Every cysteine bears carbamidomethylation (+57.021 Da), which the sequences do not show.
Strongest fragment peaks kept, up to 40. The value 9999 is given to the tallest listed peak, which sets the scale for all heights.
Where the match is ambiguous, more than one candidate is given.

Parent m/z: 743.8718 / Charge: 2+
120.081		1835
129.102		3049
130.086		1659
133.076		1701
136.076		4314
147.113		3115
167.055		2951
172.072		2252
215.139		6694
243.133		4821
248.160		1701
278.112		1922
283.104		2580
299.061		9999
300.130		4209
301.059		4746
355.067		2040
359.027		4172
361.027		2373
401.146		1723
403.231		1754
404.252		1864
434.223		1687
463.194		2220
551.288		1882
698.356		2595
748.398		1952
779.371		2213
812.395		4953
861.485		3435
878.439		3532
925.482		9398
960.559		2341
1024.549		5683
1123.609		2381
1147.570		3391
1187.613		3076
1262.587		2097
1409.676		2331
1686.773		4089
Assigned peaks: y1 = 147.113; y2 = 248.160; y4 = 404.252; y5 = 551.288; y6 = 698.356; y7 = 812.395; y8 = 925.482; y9 = 1024.549; y10 = 1187.613; b2 = 172.072; b3 = 300.130; b4 = 463.194; y1-H2O = 129.102; y1-NH3 = 130.086; y7-CH4SO = 748.398; y8-CH4SO = 861.485; y10-CH4SO = 1123.609; b3-NH3 = 283.104; imm. F = 120.081; imm. Y = 136.076
Possible peptides:
1. GNQYVLNFM[Oxidation]GVTK - 99%
Theoretical neutral mass: 1485.7286 Da; Explained intensity: 49%; Residues the ladder does not order: G1-N2, G10-V11

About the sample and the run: Species: Flavobacterium johnsoniae. The proteins underwent trypsin digestion. Spectra were acquired on Q Exactive Plus. Multiply charged fragments may be listed at their singly charged m/z, since the data were charge-deconvoluted.